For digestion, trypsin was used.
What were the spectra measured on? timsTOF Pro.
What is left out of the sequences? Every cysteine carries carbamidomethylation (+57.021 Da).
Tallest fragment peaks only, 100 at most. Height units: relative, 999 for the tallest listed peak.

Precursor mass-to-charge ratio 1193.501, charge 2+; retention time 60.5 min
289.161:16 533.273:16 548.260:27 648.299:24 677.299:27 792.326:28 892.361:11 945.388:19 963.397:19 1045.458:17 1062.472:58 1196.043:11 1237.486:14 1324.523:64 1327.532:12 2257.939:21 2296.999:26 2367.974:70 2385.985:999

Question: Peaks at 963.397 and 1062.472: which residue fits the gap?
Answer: The peaks are 99.075 apart, matching valine (V) with residue mass 99.068.

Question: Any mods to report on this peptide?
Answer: No modifications to list.

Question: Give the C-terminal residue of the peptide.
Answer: Arginine [R].

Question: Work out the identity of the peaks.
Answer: 2385.985 [p], 1324.523 [y12], 1062.472 [b10], 792.326 [y7], 677.299 [y6], 548.260 [y5], 648.299 [b6], 2257.939 [y20], 963.397 [b9], 945.388 [b9-H2O], 1045.458 [b10-NH3], 533.273 [b5], 289.161 [y3], 1237.486 [y11], 892.361 [b8]

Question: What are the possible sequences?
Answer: AGYQLDEDAVSCGDIDECVGGR
Match confidence: 99%

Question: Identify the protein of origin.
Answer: EGF-like domain-containing protein (A0A8C7SEL4, Oncorhynchus mykiss), residues 629 to 650 (not unique: other genes encoding it, 5).